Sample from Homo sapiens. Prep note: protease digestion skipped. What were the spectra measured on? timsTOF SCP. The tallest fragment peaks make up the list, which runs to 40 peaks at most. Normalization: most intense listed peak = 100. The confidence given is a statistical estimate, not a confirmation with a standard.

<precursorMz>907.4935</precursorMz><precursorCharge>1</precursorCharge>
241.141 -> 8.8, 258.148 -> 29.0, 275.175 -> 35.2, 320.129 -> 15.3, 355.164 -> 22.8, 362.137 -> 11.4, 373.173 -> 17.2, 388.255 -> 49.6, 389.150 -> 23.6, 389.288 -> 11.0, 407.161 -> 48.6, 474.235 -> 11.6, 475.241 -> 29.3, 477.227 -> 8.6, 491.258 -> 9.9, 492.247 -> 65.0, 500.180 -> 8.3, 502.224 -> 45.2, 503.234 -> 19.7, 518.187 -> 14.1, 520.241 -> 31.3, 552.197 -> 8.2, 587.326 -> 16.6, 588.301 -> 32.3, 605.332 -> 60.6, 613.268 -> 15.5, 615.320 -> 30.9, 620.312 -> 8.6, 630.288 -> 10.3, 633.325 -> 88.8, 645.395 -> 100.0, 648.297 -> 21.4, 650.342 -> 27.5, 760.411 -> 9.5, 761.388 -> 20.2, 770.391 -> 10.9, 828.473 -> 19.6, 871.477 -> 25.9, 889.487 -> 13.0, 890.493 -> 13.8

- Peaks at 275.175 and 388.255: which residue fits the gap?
  Gap 113.080: leucine or isoleucine (L/I), residue mass 113.084.

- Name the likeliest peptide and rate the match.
  FDGSLIQK
Reliability: high

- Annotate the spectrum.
  int. GSL = 258.148, y2 = 275.175, b3 = 320.129, int. DGSL = 373.173, y3 = 388.255, b4-18 = 389.150, b4 = 407.161, a5 = 492.247, b5-18 = 502.224, b5-18 isotope = 503.234, b5 = 520.241, a6 = 605.332, b6-18 = 615.320, b6 = 633.325, y6 = 645.395, y7 = 760.411, b7 = 761.388, parent-18 = 889.487, parent-18 isotope = 890.493

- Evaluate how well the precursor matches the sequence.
  Computed m/z 907.4884, giving +5.7 ppm error.

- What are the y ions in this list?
  y2, y3, y6 and y7.

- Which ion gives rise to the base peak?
  m/z 645.395 represents y6, namely the last 6 residues (GSLIQK), charge 1+.

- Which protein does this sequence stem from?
  Transcriptional regulator Kaiso (ZBTB33, Q86T24), residues 367 to 374.